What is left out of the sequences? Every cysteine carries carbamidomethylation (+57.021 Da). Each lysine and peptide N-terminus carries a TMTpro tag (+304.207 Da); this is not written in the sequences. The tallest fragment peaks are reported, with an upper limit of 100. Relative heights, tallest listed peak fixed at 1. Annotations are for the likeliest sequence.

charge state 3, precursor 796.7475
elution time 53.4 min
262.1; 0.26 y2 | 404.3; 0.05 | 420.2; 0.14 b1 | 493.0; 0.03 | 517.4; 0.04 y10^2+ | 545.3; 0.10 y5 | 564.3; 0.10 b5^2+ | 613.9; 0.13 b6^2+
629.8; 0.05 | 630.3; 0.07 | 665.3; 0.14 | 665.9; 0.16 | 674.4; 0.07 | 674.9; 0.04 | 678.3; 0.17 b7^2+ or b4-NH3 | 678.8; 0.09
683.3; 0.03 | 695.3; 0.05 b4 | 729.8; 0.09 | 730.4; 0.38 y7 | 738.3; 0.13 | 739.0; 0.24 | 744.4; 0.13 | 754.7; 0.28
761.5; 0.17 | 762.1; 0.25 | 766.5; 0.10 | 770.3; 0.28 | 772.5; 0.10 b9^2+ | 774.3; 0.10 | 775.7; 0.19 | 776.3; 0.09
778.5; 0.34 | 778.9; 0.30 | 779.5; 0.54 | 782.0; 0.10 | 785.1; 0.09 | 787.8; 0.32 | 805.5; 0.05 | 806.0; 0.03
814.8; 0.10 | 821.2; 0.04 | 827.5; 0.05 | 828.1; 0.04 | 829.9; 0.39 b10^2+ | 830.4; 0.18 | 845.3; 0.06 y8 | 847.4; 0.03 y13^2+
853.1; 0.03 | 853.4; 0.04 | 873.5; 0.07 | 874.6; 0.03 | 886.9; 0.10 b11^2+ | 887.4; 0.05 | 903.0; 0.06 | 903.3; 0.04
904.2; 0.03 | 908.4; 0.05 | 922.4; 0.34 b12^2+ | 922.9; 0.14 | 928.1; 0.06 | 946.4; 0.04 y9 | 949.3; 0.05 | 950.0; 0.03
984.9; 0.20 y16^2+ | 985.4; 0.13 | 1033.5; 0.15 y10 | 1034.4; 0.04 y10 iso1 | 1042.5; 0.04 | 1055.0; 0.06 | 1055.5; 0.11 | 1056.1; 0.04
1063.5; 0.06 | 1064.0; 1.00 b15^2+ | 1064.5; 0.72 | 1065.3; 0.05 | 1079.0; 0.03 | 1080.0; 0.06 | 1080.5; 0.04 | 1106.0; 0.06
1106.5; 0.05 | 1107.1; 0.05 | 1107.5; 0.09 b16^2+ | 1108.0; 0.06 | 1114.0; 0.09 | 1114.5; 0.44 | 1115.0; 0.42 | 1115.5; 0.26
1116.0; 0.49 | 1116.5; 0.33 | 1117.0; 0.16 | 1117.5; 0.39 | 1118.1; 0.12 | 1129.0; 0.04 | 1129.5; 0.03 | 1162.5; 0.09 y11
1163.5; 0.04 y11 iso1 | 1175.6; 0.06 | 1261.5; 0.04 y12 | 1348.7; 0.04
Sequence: DAGFKVESTDNAPADSR
Conf.: very high
Modified residues: only the fixed ones
Elemental formula: C89[13C]14H164N24[15N]4O36
Theoretical neutral mass: 2387.2214 Da
Precursor mass error: -0.3 ppm
Cleavages seen: 12 of 16
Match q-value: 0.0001
Protein: Cell envelope-associated transcriptional attenuator LytR-CpsA-Psr (KY5_7627, A0A291QMJ4)
Protein positions: 417-433
Species: Streptomyces formicae
Stretches of unproven order: A2-F4, P13-D15

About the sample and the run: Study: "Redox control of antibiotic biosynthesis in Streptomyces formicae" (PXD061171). The sample was prepared from Streptomyces formicae. Recorded for this sample: material: whole-cell biomass; medium: SFM agar; time: 5 days growth. Protease used: trypsin. Spectra were acquired by CID fragmentation; the instrument was Orbitrap Eclipse. Expect fragment mass errors of up to 0.5 m/z.